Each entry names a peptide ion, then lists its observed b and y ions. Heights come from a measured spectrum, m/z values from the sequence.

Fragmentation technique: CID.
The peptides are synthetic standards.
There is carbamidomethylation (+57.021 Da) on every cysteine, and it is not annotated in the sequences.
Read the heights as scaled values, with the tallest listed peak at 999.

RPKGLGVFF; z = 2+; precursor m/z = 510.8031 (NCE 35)
166.086	82 (y1)
220.142	4 (b4^2)
254.161	471 (b2)
276.684	4 (b5^2)
305.195	3 (b6^2)
313.155	675 (y2)
354.729	88 (b7^2)
382.256	93 (b3)
412.223	6 (y3)
428.264	687 (b8^2)
439.278	32 (b4)
552.362	116 (b5)
582.329	6 (y5)
609.383	79 (b6)
639.350	20 (y6)
708.452	999 (b7)
767.445	308 (y7)
855.520	169 (b8)
864.498	49 (y8)

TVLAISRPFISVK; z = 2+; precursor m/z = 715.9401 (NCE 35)
246.181	47 (y2)
314.207	133 (b3)
333.213	223 (y3)
371.235	71 (b7^2)
385.245	196 (b4)
446.297	75 (y4)
467.279	40 (y8^2)
493.295	48 (b9^2)
498.329	70 (b5)
523.821	119 (y9^2)
549.837	42 (b10^2)
559.340	80 (y10^2)
585.361	130 (b6)
593.353	62 (b11^2)
593.366	62 (y5)
615.882	999 (y11^2)
642.887	43 (b12^2)
665.416	88 (y12^2)
690.419	368 (y6)
741.462	380 (b7)
838.515	8 (b8)
846.520	121 (y7)
933.552	546 (y8)
985.583	196 (b9)
1046.636	365 (y9)
1098.667	466 (b10)
1117.673	347 (y10)
1185.699	267 (b11)
1230.757	254 (y11)
1284.767	518 (b12)

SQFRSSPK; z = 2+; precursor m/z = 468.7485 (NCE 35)
147.113	47 (y1)
216.098	214 (b2)
244.166	328 (y2)
260.137	10 (b4^2)
331.198	79 (y3)
347.169	31 (b6^2)
361.203	78 (y6^2)
363.166	44 (b3)
395.696	76 (b7^2)
418.230	74 (y4)
425.233	104 (y7^2)
519.267	113 (b4)
574.331	89 (y5)
606.299	81 (b5)
693.331	999 (b6)
721.399	503 (y6)
790.384	82 (b7)
849.458	3 (y7)

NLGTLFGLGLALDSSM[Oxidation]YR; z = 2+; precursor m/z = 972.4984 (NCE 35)
285.156	5 (b3)
338.182	42 (y2)
386.203	25 (b4)
485.218	49 (y3)
499.287	24 (b5)
536.261	2 (y9^2)
572.250	113 (y4)
621.313	4 (y11^2)
646.356	61 (b6)
649.824	8 (y12^2)
659.282	272 (y5)
703.377	24 (b7)
723.358	28 (y13^2)
774.309	506 (y6)
779.900	17 (y14^2)
816.461	128 (b8)
830.424	25 (y15^2)
858.935	70 (y16^2)
873.483	64 (b9)
887.393	569 (y7)
915.477	48 (y17^2)
958.430	661 (y8)
986.567	78 (b10)
1057.604	195 (b11)
1071.514	263 (y9)
1128.535	999 (y10)
1170.688	152 (b12)
1241.620	152 (y11)
1285.715	161 (b13)
1298.641	652 (y12)
1372.747	66 (b14)
1445.709	360 (y13)
1459.779	25 (b15)
1558.793	78 (y14)
1606.815	35 (b16)
1659.841	17 (y15)
1716.863	34 (y16)
1769.878	35 (b17)
1829.947	1 (y17)

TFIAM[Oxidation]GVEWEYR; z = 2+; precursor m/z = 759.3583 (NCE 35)
249.123	204 (b2)
338.182	301 (y2)
362.207	174 (b3)
433.245	110 (b4)
441.211	2 (y6^2)
467.225	306 (y3)
543.240	113 (y8^2)
578.758	128 (y9^2)
580.280	156 (b5)
635.300	919 (y10^2)
637.301	63 (b6)
653.304	612 (y4)
708.834	105 (y11^2)
736.370	353 (b7)
782.347	882 (y5)
865.412	294 (b8)
881.415	173 (y6)
938.437	999 (y7)
1051.492	190 (b9)
1085.472	593 (y8)
1156.509	965 (y9)
1180.534	240 (b10)
1269.593	285 (y10)
1343.598	88 (b11)

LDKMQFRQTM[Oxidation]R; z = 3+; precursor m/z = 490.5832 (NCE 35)
175.119	40 (y1)
179.110	1 (b3^2)
212.105	7 (y3^2)
229.118	90 (b2)
276.134	8 (y4^2)
322.154	17 (y2)
354.185	26 (y5^2)
357.213	35 (b3)
382.194	5 (b6^2)
423.202	12 (y3)
427.719	120 (y6^2)
488.254	1 (b4)
491.748	3 (y7^2)
524.274	10 (b8^2)
551.261	25 (y4)
557.268	999 (y8^2)
574.798	10 (b9^2)
616.312	33 (b5)
621.316	721 (y9^2)
648.315	47 (b10^2)
678.829	483 (y10^2)
707.362	7 (y5)
763.381	12 (b6)
854.430	2 (y6)

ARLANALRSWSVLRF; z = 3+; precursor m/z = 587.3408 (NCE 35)
166.086	51 (y1)
171.118	35 (b3^2)
218.139	6 (y3^2)
228.146	93 (b2)
299.177	47 (b6^2)
311.190	20 (y5^2)
322.187	137 (y2)
341.230	48 (b3)
412.267	50 (b4)
433.770	304 (b8^2)
435.271	134 (y3)
447.745	69 (y7^2)
477.286	84 (b9^2)
525.796	255 (y8^2)
534.340	222 (y4)
570.325	895 (b10^2)
597.347	139 (b6)
613.841	127 (b11^2)
617.856	114 (y10^2)
621.372	222 (y5)
663.375	357 (b12^2)
674.878	256 (y11^2)
710.396	414 (y12^2)
710.431	414 (b7)
719.917	502 (b13^2)
766.938	999 (y13^2)
797.968	393 (b14^2)
807.451	213 (y6)
866.532	7 (b8)
894.483	259 (y7)
953.564	6 (b9)
1050.584	2 (y8)

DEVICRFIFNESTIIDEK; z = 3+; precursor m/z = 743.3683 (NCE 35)
245.077	117 (b2)
276.155	114 (y2)
309.179	15 (y5^2)
344.145	118 (b3)
387.184	41 (b6^2)
391.182	281 (y3)
403.219	18 (y7^2)
457.229	91 (b4)
460.718	109 (b7^2)
504.266	238 (y4)
517.260	346 (b8^2)
524.761	100 (y9^2)
590.795	254 (b9^2)
598.296	331 (y10^2)
617.260	282 (b5)
617.350	282 (y5)
647.816	423 (b10^2)
712.337	999 (b11^2)
718.398	791 (y6)
728.372	780 (y12^2)
755.853	179 (b12^2)
773.361	209 (b6)
805.430	558 (y7)
806.377	315 (b13^2)
806.422	315 (y13^2)
862.919	343 (b14^2)
886.438	476 (y14^2)
919.461	496 (b15^2)
920.429	347 (b7)
934.473	492 (y8)
942.980	965 (y15^2)
976.975	155 (b16^2)
1033.514	377 (b8)
1041.496	157 (b17^2)
1048.516	250 (y9)
1057.035	41 (y17^2)
1180.582	109 (b9)
1195.584	353 (y10)
1294.625	28 (b10)
1308.668	16 (y11)
1423.667	8 (b11)
1455.737	2 (y12)
1510.699	5 (b12)

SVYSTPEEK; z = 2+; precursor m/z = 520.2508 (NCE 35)
147.113	1 (y1)
187.108	219 (b2)
276.155	14 (y2)
302.153	1 (y5^2)
350.171	106 (b3)
405.198	4 (y3)
427.201	434 (y7^2)
437.203	48 (b4)
476.735	7 (y8^2)
502.251	485 (y4)
538.251	16 (b5)
603.298	117 (y5)
635.304	1 (b6)
690.330	262 (y6)
764.346	6 (b7)
853.394	999 (y7)
893.389	24 (b8)
952.462	1 (y8)

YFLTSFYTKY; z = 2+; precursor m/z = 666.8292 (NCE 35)
310.176	131 (y2)
311.139	552 (b2)
404.697	1 (y6^2)
411.224	114 (y3)
424.223	187 (b3)
455.221	4 (y7^2)
511.763	52 (y8^2)
525.271	176 (b4)
574.287	172 (y4)
576.292	155 (b9^2)
585.297	27 (y9^2)
612.303	58 (b5)
721.356	159 (y5)
759.371	164 (b6)
808.388	357 (y6)
909.435	597 (y7)
922.435	94 (b7)
1022.519	999 (y8)
1023.482	542 (b8)
1151.577	439 (b9)
1169.588	43 (y9)